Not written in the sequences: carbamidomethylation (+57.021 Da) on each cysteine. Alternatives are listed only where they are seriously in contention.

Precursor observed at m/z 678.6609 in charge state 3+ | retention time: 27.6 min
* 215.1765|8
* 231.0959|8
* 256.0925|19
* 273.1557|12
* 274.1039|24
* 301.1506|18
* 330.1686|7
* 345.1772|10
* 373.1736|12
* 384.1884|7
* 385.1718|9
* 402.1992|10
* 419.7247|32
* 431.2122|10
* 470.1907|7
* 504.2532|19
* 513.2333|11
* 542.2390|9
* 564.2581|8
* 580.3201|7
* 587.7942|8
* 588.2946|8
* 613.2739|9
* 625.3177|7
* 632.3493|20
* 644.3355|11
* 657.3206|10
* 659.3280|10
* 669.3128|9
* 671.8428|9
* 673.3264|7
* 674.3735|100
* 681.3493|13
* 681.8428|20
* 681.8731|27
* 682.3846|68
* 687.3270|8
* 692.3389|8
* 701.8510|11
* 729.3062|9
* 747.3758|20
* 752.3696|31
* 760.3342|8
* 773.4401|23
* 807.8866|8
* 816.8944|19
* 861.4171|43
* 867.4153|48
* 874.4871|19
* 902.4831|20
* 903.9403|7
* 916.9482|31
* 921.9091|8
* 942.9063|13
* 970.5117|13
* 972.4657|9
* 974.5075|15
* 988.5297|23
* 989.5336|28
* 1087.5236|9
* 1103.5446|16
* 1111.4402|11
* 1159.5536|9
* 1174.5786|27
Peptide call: SNVTETDIAEINDKGGSGAR
How sure: secure
Chemical formula: C81H136N26O35
Precursor mass error: -2.6 ppm
Cleavages seen: 13 of 19
Measured neutral mass: 2032.961 Da
Residues whose order the peaks leave open: S1-N2, G15-R20
Peak labels:
273.1557	a3
301.1506	b3
330.1686	internal VTE
384.1884	b4-H2O
385.1718	b4-NH3
402.1992	b4
431.2122	y9^2+
504.2532	y6
513.2333	b5-H2O
587.7942	y12^2+
588.2946	y12^2+ 13C
632.3493	y7
644.3355	y13^2+
701.8510	y14^2+
729.3062	b7-H2O
747.3758	y8
752.3696	y15^2+
807.8866	y16-H2O^2+
816.8944	y16^2+
861.4171	y9
867.4153	y17^2+
916.9482	y18^2+
921.9091	b19-NH3^2+
974.5075	y10
1103.5446	y11
1174.5786	y12

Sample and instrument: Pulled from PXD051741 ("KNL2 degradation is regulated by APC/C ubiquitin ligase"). The specimen is from Arabidopsis thaliana. The sample: extract: IgG bead affinity purification, in-gel tryptic digest. The peptides come from proteins digested with trypsin. Instrument: maXis.